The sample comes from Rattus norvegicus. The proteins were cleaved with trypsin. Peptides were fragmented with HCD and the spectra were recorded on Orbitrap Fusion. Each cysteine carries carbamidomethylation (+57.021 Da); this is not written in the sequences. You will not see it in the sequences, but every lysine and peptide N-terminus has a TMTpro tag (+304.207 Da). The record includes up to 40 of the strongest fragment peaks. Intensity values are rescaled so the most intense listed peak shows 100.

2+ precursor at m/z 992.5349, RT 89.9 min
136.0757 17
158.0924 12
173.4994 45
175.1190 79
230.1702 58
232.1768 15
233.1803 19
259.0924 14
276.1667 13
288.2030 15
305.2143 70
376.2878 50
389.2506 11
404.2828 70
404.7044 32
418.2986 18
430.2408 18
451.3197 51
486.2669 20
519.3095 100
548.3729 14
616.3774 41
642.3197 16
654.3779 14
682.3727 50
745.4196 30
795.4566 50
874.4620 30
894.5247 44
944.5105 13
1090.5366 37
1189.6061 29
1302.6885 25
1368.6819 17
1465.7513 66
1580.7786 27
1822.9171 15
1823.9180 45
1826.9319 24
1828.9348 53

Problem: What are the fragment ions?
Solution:
- 136.08: imm(Y)
- 158.09: y1-NH3
- 175.12: y1
- 259.09: internal EE
- 276.17: y2
- 305.21: cleaved tag
- 376.29: a1
- 389.25: y3
- 404.28: b1
- 486.27: y4-NH3
- 519.31: b2
- 616.38: y5
- 654.38: a3
- 682.37: b3
- 745.42: y6
- 795.46: b4
- 874.46: y7
- 894.52: b5
- 1090.54: y9
- 1189.61: y10
- 1302.69: y11
- 1368.68: b9
- 1465.75: y12
- 1580.78: y13

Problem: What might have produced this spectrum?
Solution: VDYLVSEEEINLTR, probability 99%

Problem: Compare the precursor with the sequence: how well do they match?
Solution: m/z (calc) = 992.5315; error = +3.4 ppm.

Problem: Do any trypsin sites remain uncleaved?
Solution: None present.